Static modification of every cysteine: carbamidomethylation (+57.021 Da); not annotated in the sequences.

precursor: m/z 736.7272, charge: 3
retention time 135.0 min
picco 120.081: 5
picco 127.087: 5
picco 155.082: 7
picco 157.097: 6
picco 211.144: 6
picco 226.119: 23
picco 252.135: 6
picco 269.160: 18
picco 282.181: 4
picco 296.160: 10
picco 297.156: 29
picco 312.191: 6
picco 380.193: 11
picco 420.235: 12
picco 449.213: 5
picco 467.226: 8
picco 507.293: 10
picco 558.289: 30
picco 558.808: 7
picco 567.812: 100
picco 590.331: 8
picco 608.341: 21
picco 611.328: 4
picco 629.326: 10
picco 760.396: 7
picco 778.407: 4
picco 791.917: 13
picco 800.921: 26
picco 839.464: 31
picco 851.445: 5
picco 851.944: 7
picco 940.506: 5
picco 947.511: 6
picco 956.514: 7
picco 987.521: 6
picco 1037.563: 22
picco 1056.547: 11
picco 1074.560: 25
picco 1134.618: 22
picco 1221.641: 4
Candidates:
- GPAAPLTPGPQSPPTPLAPGQEK, probability 0.99
Mods: none
Elemental formula: C99H158N26O31
Monoisotopic mass: 2207.1586 Da
Precursor error: +0.5 ppm
Matched intensity: 95%
Protein: Deformed epidermal autoregulatory factor 1 homolog (DEAF1, O75398)
Organism: Homo sapiens
Neutral mass: 2207.160 Da
Order not fixed by the main ion series: G1-P2, P5-L6, P8-Q11, P16-L17, P19-K23
Annotation:
- a2, 127.087
- b2, 155.082
- internal-PL, 211.144
- b3, 226.119
- internal-PGP, 252.135
- a4, 269.160
- internal-APL, 282.181
- internal-PPT, 296.160
- b4, 297.156
- internal-PLT, 312.191
- internal-PGPQ, 380.193
- y8²⁺, 420.235
- internal-PGPQS, 467.226
- b6, 507.293
- y5, 558.289
- y11-H2O²⁺, 558.808
- y11²⁺, 567.812
- b7-H2O, 590.331
- b7, 608.341
- y12²⁺, 611.328
- y6, 629.326
- y16-H2O²⁺, 791.917
- y16²⁺, 800.921
- y8, 839.464
- y17²⁺, 851.445
- y17²⁺ iso1, 851.944
- y9, 940.506
- y19-H2O²⁺, 947.511
- y19²⁺, 956.514
- b11, 987.521
- y10, 1037.563
- b12-H2O, 1056.547
- b12, 1074.560
- y11, 1134.618
- y12, 1221.641

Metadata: The sample originates from Homo sapiens. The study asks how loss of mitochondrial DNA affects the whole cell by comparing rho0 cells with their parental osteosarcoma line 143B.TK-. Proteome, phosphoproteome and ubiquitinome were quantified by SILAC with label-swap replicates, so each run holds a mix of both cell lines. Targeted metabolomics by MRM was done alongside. Sample conditions: material: cells; strain: 143B.TK- and its rho0 derivative (mixed); method: SILAC labelling, Q Exactive; silac mix: rho0 cells versus parental 143B.TK- cells. Protein digestion was performed with trypsin. The fragmentation method was HCD.